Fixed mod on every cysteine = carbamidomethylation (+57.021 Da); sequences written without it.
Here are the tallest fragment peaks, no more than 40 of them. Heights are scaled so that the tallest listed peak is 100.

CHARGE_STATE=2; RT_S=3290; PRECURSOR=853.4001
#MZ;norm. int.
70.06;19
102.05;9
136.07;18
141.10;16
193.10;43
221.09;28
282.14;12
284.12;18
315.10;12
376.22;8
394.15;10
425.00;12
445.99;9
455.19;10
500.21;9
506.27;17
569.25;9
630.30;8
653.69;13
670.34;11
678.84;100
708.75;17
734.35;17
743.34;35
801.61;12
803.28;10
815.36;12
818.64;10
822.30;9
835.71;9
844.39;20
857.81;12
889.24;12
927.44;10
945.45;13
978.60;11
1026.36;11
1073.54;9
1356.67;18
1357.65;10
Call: GYEPADKEYFMTVR (confidence 90%)
Modifications: none | Chemical formula: C77H112N18O24S | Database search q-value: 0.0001 | Protein match: Membrane protein (aniA, I3R6M2) | Location: 209-222 | Organism: Haloferax mediterranei | Precursor neutral mass: 1704.786 Da
Assignments: y4+ = 506.27, y7+ = 945.45, y8+ = 1073.54, y10++ = 630.30, y11+ = 1356.67, y11++ = 678.84, y12++ = 743.34, b2+ = 221.09, y7-H2O+ = 927.44, y12-H2O++ = 734.35, b5-H2O+ = 500.21, a2+ = 193.10, precursor-H2O++ = 844.39, int PAD = 284.12, P immonium = 70.06, Y immonium = 136.07

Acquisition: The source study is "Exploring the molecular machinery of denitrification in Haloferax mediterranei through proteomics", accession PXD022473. Material from Haloferax mediterranei ATCC 33500 was analysed. Sample conditions: strain: R-4 (ATCC 33500); material: membrane fraction (detergent micelles); genotype: wild type; treatment: anaerobic with 50 mM nitrate (denitrifying); time: 6 days anaerobic incubation; medium: 20% salt water with 0.5% yeast extract; extract: Triton X-100 solubilised membrane proteins; method: reversed-phase peptide LC, positive ESI QTOF, Auto MS/MS. Proteins were proteolysed with trypsin. Which fragmentation method? CID.